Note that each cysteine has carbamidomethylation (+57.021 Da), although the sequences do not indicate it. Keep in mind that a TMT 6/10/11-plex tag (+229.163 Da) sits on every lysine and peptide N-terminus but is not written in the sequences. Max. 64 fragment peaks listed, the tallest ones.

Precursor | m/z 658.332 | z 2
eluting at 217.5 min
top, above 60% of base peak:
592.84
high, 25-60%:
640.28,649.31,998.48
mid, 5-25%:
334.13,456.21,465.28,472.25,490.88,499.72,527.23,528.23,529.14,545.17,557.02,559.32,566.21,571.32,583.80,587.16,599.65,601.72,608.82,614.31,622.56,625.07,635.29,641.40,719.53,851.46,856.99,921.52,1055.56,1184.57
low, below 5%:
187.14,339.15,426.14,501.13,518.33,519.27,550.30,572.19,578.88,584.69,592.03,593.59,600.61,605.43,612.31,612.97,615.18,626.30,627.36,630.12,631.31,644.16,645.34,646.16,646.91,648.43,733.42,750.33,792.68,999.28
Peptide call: IEYDTFGEL (prob. 0.99)
Molecular formula: C58[13C]4H91N10[15N]O20 | Calculated mass: 1314.6546 Da | Share of listed intensity explained: 23% | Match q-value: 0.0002 | Cleavage: one end was not made by the enzyme
Peak labels: 465.28 (y4), 472.25 (b2), 566.21 (y5), 635.29 (b3), 649.31 (p-H2O^2), 750.33 (b4), 851.46 (b5), 998.48 (b6), 999.28 (b6 iso1), 1055.56 (b7), 1184.57 (b8)

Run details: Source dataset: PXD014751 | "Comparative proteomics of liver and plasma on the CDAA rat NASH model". Organism(s): Rattus norvegicus. The sample: strain: Han Wistar (RjHan:WI); time: 12 weeks on diet; diet: CDAA and CSAA animals mixed in one TMT plex. Proteins were digested with trypsin. The peptide ions were fragmented by CID; the mass spectrometer was Orbitrap Fusion Lumos. Low-resolution MS/MS; allow 0.5 m/z on fragment masses.